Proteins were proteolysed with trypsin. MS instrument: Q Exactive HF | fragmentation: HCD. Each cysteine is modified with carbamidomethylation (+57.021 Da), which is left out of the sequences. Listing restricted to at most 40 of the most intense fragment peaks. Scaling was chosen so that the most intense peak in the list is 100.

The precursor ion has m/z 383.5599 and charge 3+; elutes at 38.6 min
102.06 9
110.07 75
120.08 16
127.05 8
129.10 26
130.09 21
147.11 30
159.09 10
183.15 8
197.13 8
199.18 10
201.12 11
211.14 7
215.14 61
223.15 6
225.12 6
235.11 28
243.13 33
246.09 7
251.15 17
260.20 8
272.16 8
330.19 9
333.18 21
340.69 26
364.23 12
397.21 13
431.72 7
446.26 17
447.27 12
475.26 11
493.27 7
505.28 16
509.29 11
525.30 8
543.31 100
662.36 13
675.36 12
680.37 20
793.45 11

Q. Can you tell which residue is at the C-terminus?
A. It is lysine (K).

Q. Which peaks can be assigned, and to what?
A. 102.06: immonium E; 110.07: immonium H; 129.10: y1-H2O; 130.09: y1-NH3; 147.11: y1; 183.15: int PL-CO; 211.14: int PL; 215.14: a2; 223.15: int LH-CO; 225.12: b2-H2O; 243.13: b2; 251.15: int LH; 272.16: y5²⁺; 333.18: y3; 340.69: y6²⁺; 364.23: int LLH; 397.21: int PLGE; 446.26: y4; 493.27: int ELLH; 509.29: y9-H2O²⁺; 525.30: y5-H2O; 543.31: y5; 662.36: y6-H2O; 680.37: y6; 793.45: y7

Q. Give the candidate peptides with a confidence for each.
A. IELLHPLGEK
How sure: almost certain

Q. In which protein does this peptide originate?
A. Methylmalonyl-CoA epimerase, mitochondrial (LOC116306131, A0A6P8J344, Actinia tenebrosa), residues 105 to 114.